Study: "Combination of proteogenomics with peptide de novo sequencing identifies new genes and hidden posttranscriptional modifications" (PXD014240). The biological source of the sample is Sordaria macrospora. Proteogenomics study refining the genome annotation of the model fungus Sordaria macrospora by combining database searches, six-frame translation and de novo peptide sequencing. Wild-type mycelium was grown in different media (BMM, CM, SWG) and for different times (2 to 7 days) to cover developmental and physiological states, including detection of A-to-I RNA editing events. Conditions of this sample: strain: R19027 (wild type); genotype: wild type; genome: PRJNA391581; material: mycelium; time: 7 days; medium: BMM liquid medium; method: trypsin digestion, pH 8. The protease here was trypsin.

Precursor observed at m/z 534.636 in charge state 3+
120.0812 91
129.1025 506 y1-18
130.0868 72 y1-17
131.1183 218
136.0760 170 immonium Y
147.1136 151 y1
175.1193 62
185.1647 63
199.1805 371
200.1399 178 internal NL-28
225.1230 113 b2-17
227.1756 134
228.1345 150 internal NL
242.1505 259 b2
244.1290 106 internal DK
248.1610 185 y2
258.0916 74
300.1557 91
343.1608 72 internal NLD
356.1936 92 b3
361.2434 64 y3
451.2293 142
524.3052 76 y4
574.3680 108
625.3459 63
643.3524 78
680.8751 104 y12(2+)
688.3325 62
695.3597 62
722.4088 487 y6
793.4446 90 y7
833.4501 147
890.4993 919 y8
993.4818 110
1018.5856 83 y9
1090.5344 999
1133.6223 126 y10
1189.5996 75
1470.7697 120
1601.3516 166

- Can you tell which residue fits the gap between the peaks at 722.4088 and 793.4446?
  The difference is 71.0358, which corresponds to alanine (A), residue mass 71.0371.

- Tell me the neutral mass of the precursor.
  The m/z less the proton mass (1.00728), all multiplied by 3, is 1600.886 Da.

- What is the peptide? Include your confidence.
  IQNLDKPAPTYLTK
Certainty: confident, 99%

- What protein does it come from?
  asparagine--tRNA ligase (SMACR_02218, A0A8S8ZUV0), residues 46 to 59.